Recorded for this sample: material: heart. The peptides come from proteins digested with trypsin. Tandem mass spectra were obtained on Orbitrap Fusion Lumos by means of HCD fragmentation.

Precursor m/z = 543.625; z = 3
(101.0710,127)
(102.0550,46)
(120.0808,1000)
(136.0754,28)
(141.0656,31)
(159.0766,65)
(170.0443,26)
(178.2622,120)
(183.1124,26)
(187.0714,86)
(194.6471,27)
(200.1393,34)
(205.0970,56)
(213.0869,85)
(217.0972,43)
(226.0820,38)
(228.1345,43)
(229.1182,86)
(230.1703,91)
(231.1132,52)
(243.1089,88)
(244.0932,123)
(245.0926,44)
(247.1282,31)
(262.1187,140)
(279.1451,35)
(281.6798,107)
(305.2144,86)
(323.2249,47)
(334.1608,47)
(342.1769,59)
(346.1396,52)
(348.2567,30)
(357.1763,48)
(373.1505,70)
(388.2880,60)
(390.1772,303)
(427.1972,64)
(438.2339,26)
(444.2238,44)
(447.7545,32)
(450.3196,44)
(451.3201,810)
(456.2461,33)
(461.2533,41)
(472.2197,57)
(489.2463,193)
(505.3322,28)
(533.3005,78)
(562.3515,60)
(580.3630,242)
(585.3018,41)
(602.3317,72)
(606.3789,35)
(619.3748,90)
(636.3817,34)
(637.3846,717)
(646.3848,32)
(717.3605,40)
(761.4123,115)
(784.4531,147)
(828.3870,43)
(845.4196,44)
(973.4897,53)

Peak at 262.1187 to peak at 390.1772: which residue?
Difference 128.0585, in line with glutamine (Q) (residue mass 128.0586).

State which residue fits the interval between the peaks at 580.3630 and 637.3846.
The interval measures 57.0216 and matches glycine (G), residue mass 57.0215.

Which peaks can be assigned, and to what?
y1 +K[+304.2071]: 451.32
y2 +E: 580.36
y3 +G: 637.38
y4 +F: 784.45
b2 +FN: 262.12
b3 +Q: 390.18
b4 +V: 489.25
b5 +L: 602.33
b6 +D: 717.36
b7 +Q: 845.42
y2-H2O: 562.35
y2-H2O++: 281.68
y3-H2O: 619.37
y5-H2O++: 447.75
b2-NH3: 245.09
b3-NH3: 373.15
b4-NH3: 472.22
b5-NH3: 585.30
b7-NH3: 828.39
a4: 461.25
int. GE-CO: 159.08
int. GE: 187.07
int. QV-CO: 200.14
int. FG: 205.10
int. QV: 228.13
int. LD: 229.12
int. NQ: 243.11
int. DQ: 244.09
int. NQV: 342.18
int. LDQ: 357.18
int. QVLD: 456.25
Q immonium: 101.07
E immonium: 102.06
F immonium: 120.08
tag ion: 305.21

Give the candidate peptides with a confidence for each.
FNQVLDQFGEK[+304.2071]
Estimated confidence: high, 99%
Other candidates: nothing close

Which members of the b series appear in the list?
b2, b3, b4, b5, b6 and b7.

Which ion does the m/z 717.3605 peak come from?
That's b6 at m/z 717.3605, in other words the first 6 residues (FNQVLD), charge 1+.

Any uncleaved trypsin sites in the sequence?
Missed cleavages: none.